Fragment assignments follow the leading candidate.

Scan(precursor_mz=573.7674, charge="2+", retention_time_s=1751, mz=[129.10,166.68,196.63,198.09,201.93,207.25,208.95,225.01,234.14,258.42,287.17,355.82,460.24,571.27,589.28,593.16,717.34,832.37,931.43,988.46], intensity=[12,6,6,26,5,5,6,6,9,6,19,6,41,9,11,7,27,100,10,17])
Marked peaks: 234.14 y2 +SK; 460.24 y4 +PE; 589.28 y5 +E; 717.34 y7 +GA; 832.37 y8 +D; 931.43 y9 +V; 988.46 y10 +G; 129.10 y1-H2O; 571.27 y5-H2O; 198.09 b3-H2O
Best hit: ASGVDGAEPESK
Confidence: 99%
Next best: none found
Elemental formula: C46H75N13O21
Bond coverage: 7 of 11
Organism: Arabidopsis thaliana
Cleavage: one end was not made by the enzyme

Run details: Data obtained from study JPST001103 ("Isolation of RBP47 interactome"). The material is from Arabidopsis thaliana. Protease used: trypsin. Instrument used: LTQ Orbitrap.